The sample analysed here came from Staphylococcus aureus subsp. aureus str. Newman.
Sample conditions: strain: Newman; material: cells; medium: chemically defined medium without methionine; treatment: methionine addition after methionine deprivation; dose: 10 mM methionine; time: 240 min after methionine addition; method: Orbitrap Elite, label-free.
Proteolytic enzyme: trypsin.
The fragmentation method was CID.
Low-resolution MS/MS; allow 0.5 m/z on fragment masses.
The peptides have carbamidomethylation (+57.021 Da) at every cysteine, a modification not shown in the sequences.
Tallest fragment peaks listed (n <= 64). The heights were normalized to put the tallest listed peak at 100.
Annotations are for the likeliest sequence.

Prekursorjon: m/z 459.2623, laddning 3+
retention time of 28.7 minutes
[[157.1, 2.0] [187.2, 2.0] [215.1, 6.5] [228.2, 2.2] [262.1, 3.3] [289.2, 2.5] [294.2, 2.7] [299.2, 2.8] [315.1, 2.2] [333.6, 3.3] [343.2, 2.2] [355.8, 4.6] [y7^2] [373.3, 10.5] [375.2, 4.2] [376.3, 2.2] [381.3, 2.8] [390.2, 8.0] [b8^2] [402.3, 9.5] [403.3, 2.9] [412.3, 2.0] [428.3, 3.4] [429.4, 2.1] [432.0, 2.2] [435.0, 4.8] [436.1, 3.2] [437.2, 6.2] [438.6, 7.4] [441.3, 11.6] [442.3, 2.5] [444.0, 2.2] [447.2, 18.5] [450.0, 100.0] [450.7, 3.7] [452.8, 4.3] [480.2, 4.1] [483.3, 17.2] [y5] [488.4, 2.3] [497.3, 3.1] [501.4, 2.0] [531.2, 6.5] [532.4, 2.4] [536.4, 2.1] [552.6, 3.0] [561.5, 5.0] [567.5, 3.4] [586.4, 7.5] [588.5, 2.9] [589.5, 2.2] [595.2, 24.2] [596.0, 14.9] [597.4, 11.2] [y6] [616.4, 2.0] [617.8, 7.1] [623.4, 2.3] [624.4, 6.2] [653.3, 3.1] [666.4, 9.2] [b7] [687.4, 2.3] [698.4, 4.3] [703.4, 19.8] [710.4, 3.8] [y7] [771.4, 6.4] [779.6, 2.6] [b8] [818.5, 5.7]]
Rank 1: AHGVTTVLNPAPAK
How sure: 0.90
PTMs: none
Mass error: +2.3 ppm
Matched intensity: 13%
Cleavages seen: 3 of 13
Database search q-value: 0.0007
Organism: Staphylococcus aureus
Residues the ladder does not order: A1-V7, P10-K14